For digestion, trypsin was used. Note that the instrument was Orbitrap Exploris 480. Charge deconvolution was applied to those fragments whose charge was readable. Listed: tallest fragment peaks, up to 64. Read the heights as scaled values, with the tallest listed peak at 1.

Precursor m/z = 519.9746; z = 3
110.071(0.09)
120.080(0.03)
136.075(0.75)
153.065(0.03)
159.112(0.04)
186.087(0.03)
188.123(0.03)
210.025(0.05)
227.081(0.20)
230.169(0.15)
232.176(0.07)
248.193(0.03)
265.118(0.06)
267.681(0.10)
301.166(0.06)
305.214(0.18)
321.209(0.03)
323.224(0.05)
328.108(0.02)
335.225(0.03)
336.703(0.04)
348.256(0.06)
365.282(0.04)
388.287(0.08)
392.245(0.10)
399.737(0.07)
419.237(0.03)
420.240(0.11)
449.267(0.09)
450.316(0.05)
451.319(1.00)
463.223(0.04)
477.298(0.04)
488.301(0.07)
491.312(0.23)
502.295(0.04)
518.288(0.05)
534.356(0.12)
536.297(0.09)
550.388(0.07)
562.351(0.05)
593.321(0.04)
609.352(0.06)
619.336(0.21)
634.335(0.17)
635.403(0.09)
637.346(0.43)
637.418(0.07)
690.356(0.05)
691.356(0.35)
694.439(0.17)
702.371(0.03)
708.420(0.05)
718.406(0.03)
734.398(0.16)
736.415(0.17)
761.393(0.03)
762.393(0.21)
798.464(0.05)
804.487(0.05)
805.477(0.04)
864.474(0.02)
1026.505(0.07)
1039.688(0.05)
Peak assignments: 305.21 (intact tag) | 392.25 (b(1)) | 449.27 (b(2)) | 451.32 (y(1)) | 518.29 (b(3)-H2O) | 536.30 (b(3)) | 550.39 (y(2)) | 609.35 (a(4)) | 619.34 (b(4)-H2O) | 637.35 (b(4)) | 637.42 (y(3)) | 694.44 (y(4)) | 708.42 (a(5)) | 718.41 (b(5)-H2O) | 736.42 (b(5)) | 804.49 (y(5)-H2O) | 805.48 (y(5)-NH3) | 864.47 (b(6))
Proposed sequence: (tmtpro)-SGSTVQGSVK(tmtpro)
Confidence: 99%
Mods: a TMTpro tag on the N-terminus and a TMTpro tag on K10 | Explained intensity: 41% | Backbone bonds with an ion: 9 of 9 | Observed mass: 1556.902 Da